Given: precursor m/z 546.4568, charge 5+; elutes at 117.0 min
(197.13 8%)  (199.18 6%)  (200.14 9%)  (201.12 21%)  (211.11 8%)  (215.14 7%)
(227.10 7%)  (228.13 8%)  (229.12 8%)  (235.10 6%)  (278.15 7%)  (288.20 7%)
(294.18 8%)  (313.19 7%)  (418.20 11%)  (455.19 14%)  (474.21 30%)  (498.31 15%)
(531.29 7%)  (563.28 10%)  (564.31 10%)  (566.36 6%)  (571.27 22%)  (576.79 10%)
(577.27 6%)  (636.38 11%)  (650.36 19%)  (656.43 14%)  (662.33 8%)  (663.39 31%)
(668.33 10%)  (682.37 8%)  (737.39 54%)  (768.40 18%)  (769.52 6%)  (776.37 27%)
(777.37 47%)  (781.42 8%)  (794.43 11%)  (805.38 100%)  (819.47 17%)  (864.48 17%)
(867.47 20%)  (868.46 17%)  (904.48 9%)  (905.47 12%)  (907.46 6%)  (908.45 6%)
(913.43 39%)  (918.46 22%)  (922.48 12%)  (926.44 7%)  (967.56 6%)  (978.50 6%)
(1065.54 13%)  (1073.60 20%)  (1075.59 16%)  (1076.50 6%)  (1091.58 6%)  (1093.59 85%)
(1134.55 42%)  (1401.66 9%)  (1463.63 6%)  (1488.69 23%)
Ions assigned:
ion	m/z
y3	418.20
b4	474.21
y4	531.29
b5	571.27
b10++	576.79
y5	662.33
y6	776.37
b7	805.38
y7	913.43
b8	918.46
b9	1065.54
y8	1076.50
b10-H2O	1134.55
y12	1463.63
Candidate peptides: {"RGEMPPHIFSISDNAYHNMLQDR": "90%"}
Theoretical neutral mass: 2727.2646 Da
Intensity explained: 33%
Backbone bonds with an ion: 13 of 22
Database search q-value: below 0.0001
Residues whose order the peaks leave open: R1-M4, P6-H7, S12-A15, Q21-R23

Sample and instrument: Taxonomy: Schistosoma mansoni. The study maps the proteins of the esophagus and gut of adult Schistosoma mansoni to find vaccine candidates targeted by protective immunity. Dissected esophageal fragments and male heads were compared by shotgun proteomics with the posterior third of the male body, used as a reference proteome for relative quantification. Recorded for this sample: material: male posterior third (back end); time: adult, 45 days after mouse infection; sex: male. Digestion protease: trypsin.